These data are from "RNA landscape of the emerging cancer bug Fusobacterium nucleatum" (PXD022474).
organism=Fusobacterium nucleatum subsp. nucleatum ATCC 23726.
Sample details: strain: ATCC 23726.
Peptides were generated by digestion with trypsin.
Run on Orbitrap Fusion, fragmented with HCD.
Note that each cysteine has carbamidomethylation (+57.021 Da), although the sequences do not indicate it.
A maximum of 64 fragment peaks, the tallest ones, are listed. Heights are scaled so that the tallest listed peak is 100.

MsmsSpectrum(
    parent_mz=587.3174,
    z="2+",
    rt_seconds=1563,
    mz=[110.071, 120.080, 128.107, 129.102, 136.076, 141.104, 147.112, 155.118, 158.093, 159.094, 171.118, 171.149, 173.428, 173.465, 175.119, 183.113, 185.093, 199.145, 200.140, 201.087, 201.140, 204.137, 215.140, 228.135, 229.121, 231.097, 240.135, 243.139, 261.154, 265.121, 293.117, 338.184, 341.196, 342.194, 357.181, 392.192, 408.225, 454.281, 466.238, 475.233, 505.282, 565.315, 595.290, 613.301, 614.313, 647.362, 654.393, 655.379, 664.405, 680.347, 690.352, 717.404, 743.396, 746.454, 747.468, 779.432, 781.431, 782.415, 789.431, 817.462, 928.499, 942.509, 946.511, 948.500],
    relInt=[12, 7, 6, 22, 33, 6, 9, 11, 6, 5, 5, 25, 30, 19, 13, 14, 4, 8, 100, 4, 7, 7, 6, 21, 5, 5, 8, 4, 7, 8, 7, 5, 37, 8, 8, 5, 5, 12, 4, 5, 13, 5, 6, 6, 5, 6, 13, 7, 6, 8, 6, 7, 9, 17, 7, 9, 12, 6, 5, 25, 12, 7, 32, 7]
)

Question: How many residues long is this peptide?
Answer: Length: 10 residues.

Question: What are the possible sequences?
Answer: NIEYSLLHGK (0.99)

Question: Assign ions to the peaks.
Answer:
110.071  Imm-H
129.102  y1-18
136.076  Imm-Y
147.112  y1
200.140  a2
204.137  y2
228.135  b2
265.121  int(EY-28)
293.117  int(EY)
341.196  y3
357.181  b3
454.281  y4
654.393  y6
817.462  y7
928.499  y8-18
946.511  y8

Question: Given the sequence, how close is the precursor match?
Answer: theoretical_mz=587.3168; error=+1.1 ppm.

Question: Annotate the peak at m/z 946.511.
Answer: m/z: 946.511 | Ion: y8 | Description: the last 8 residues (EYSLLHGK), charge 1+

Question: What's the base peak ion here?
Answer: The peak at m/z 200.140 comes from a2, that is, the first 2 residues (NI), charge 1+, minus CO.